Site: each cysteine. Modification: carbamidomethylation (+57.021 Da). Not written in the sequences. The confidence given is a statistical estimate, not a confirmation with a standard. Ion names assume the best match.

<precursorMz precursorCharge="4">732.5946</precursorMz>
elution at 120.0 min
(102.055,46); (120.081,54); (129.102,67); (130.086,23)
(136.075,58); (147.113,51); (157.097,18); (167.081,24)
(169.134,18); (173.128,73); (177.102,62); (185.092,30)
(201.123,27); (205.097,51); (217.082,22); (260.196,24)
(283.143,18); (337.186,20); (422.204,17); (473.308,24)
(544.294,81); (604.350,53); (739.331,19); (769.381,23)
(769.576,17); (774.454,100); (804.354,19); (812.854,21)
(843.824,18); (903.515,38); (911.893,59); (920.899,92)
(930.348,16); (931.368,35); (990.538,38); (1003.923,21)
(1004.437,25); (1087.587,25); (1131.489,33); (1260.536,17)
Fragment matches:
ion	m/z
y1+	147.11
y2+	260.20
y4+	473.31
y5+	604.35
y7+	774.45
y10+	1087.59
y10++	544.29
b6+	804.35
b13++	812.85
b15++	920.90
y1-H2O+	129.10
y1-NH3+	130.09
b12-H2O++	739.33
b15-H2O++	911.89
a1+	102.06
PS-CO internal	157.10
PS-H2O internal	167.08
PS internal	185.09
DT internal	217.08
Imm-Y	136.08
Leading candidate: ECKEKEKPSYDTETDPSEGLMNVLK
P(correct): 0.90
Modifications: only the fixed ones
Formula: C123H199N31O47S2
Theoretical neutral mass: 2926.3576 Da
Protein: Calcyclin-binding protein (CACYBP, Q9HB71)
Location: 172-196
Taxon: Homo sapiens
Precursor neutral mass: 2926.349 Da
Order not shown by the fragments: E1-E6, K7-E13, T14-D15, P16-E18, G19-L20, N22-V23

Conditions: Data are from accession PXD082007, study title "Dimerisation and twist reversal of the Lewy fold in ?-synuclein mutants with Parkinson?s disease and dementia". Biological source: Homo sapiens. Recorded for this sample: material: brain; extract: sarkosyl-insoluble fraction; method: label-free LC-MS/MS, Q Exactive Plus. enzyme=trypsin. These are HCD spectra.